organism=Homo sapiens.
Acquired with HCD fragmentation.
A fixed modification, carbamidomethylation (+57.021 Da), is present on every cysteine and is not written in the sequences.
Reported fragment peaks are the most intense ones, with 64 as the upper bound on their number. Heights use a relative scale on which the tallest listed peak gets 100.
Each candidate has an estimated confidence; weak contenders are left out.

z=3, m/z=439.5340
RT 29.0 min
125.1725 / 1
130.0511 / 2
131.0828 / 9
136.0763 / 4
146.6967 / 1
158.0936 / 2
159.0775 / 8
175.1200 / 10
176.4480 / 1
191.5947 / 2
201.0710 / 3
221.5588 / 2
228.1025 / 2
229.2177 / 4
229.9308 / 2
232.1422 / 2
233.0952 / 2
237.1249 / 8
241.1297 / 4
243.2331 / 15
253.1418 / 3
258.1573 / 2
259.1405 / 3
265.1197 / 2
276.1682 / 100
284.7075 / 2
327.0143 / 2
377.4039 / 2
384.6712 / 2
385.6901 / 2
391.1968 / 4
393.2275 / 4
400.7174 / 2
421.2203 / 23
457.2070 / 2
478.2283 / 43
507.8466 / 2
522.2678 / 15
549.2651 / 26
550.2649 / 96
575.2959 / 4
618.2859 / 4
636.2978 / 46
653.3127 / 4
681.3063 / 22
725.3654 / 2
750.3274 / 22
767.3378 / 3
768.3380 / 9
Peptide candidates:
  RTYEMSASDTR, 99%
PTMs: none
Elemental formula: C52H85N17O21S
Monoisotopic mass: 1315.5827 Da
Precursor mass error: -1.9 ppm
Protein match: Differentially expressed in FDCP 6 homolog (DEF6, Q9H4E7)
Residues: 288-298
Order taken from the database: R1-T2
Labelled peaks: 175.1200: y1 | 276.1682: y2 | 391.1968: y3 | 478.2283: y4 | 549.2651: y5 | 636.2978: y6 | 767.3378: y7 | 258.1573: b2 | 421.2203: b3 | 550.2649: b4 | 681.3063: b5 | 768.3380: b6 | 384.6712: b6^2+ | 158.0936: y1-NH3 | 259.1405: y2-NH3 | 618.2859: y6-H2O | 241.1297: b2-NH3 | 750.3274: b6-H2O | 393.2275: a3 | 522.2678: a4 | 653.3127: a5 | 131.0828: int. SA-CO | 159.0775: int. SA | 237.1249: int. TY-CO | 265.1197: int. TY | 136.0763: Y immonium